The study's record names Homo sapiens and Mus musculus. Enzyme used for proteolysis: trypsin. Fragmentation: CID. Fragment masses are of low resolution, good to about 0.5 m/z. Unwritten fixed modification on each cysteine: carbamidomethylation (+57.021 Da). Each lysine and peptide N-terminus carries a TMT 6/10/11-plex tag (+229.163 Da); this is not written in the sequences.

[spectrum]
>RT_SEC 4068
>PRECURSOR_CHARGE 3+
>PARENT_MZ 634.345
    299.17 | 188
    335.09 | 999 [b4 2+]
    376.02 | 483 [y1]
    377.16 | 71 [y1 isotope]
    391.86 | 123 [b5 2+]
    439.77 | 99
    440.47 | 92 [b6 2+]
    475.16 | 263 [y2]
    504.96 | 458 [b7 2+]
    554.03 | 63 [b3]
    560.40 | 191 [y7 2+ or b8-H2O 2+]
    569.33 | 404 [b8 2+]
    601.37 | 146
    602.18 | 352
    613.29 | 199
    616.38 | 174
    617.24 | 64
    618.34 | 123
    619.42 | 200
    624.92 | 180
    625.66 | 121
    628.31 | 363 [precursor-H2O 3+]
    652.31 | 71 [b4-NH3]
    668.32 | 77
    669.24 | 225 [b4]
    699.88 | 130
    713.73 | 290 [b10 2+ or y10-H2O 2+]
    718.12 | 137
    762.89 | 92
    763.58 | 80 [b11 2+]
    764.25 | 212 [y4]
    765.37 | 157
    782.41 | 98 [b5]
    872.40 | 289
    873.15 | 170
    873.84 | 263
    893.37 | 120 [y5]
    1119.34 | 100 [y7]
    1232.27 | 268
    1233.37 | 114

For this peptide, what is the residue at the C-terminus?
The residue is lysine (K).

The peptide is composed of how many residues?
It has 12 residues.

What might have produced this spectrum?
{"RAPDLPEEECVK": "99%"}

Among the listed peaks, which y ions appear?
y1, y2, y4, y5 and y7.

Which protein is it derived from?
Telomeric repeat-binding factor 2-interacting protein 1 (Terf2ip, Q91VL8, Mus musculus), residues 226 to 237.